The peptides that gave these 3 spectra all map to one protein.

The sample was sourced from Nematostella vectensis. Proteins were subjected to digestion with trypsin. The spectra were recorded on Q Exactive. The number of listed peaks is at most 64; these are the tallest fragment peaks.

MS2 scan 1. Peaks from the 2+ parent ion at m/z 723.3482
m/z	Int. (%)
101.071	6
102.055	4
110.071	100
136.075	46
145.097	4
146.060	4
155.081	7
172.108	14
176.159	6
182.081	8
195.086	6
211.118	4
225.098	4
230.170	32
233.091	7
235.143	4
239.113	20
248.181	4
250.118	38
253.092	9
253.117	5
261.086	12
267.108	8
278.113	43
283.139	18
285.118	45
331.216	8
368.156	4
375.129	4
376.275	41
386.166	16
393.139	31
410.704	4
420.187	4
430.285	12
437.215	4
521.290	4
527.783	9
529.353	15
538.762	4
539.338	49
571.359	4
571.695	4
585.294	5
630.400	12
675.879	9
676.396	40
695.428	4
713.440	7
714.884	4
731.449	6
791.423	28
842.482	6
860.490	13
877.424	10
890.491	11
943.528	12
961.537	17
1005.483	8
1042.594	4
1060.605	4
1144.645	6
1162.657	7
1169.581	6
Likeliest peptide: NYDYVDHYK(tmt) (prob. 99%)
Peak assignments: 376.275 (y1 +K(tmt)); 539.338 (y2 +Y); 676.396 (y3 +H); 791.423 (y4 +D); 890.491 (y5 +V); 278.113 (b2 +NY); 393.139 (b3 +D); 261.086 (b2-NH3); 375.129 (b3-H2O); 250.118 (a2); 225.098 (internal-DH-CO); 253.092 (internal-DH); 110.071 (immonium H); 136.075 (immonium Y); 230.170 (intact tag)

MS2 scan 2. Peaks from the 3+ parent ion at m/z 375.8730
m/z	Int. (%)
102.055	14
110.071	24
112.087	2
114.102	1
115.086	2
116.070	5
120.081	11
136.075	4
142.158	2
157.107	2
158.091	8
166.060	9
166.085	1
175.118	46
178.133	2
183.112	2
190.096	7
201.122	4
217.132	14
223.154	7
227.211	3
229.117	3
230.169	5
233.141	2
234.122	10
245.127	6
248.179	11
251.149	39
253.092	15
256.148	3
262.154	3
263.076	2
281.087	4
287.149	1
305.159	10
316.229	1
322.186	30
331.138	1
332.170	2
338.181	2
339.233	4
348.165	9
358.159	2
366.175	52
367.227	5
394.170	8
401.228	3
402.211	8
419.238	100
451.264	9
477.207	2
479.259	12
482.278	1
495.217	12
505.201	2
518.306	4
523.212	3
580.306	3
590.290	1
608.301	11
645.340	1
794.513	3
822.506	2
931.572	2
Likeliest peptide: LHDIEVPFR (prob. 99%)
Peak assignments: 175.118 (y1 +R); 322.186 (y2 +F); 419.238 (y3 +P); 518.306 (y4 +V); 251.149 (b2 +LH); 366.175 (b3 +D); 479.259 (b4 +I); 608.301 (b5 +E); 157.107 (y1-H2O); 158.091 (y1-NH3); 305.159 (y2-NH3); 401.228 (y3-H2O); 402.211 (y3-NH3); 233.141 (b2-H2O); 348.165 (b3-H2O); 590.290 (b5-H2O); 223.154 (a2); 338.181 (a3); 451.264 (a4); 580.306 (a5); 201.122 (internal-DI-CO); 217.132 (internal-PF-CO); 229.117 (internal-DI); 245.127 (internal-PF); 253.092 (internal-HD); 358.159 (internal-DIE); 495.217 (internal-HDIE); 102.055 (immonium E); 110.071 (immonium H); 112.087 (immonium R-NH3); 120.081 (immonium F)

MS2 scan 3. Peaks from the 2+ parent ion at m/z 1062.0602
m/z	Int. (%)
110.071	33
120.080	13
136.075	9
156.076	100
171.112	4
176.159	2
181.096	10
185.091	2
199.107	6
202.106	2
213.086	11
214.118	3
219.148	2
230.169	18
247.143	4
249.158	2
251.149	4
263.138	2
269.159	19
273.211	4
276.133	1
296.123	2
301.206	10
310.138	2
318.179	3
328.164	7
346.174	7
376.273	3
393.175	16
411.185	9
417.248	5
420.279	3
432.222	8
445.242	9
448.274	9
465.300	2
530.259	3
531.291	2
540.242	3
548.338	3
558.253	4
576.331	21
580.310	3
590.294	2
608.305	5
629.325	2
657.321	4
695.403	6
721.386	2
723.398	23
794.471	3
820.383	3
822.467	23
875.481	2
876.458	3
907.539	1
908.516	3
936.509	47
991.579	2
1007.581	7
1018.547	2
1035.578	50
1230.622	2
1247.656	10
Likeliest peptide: (tmt)-AFQFVNVPDPTFVYIH (prob. 99%)
Peak assignments: 156.076 (y1 +H); 269.159 (y2 +I); 432.222 (y3 +Y); 531.291 (y4 +V); 876.458 (y7 +PTF); 301.206 (b1 +(tmt)-A); 448.274 (b2 +F); 576.331 (b3 +Q); 723.398 (b4 +F); 822.467 (b5 +V); 936.509 (b6 +N); 1035.578 (b7 +V); 1247.656 (b9 +PD); 251.149 (y2-H2O); 1018.547 (b7-NH3); 1230.622 (b9-NH3); 273.211 (a1); 420.279 (a2); 548.338 (a3); 695.403 (a4); 794.471 (a5); 908.516 (a6); 1007.581 (a7); 171.112 (internal-PT-CO); 181.096 (internal-PT-H2O); 185.091 (internal-PD-CO); 199.107 (internal-PT); 213.086 (internal-PD); 214.118 (internal-VN); 219.148 (internal-FV-CO); 247.143 (internal-FV); 263.138 (internal-VY); 276.133 (internal-FQ); 310.138 (internal-PDP); 328.164 (internal-PTF-H2O); 346.174 (internal-PTF); 411.185 (internal-PDPT); 445.242 (internal-PTFV); 558.253 (internal-PDPTF); 608.305 (internal-PTFVY); 657.321 (internal-PDPTFV); 721.386 (internal-PTFVYI); 110.071 (immonium H); 120.080 (immonium F); 136.075 (immonium Y); 230.169 (intact tag)

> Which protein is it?
Uncharacterized protein (NEMVEDRAFT_v1g238064, A7RGF1).

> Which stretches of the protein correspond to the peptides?
LHDIEVPFR (266-274), NYDYVDHYK (314-322), AFQFVNVPDPTFVYIH (400-415).

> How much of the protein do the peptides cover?
Sequence coverage is 6% (34 of 529 residues).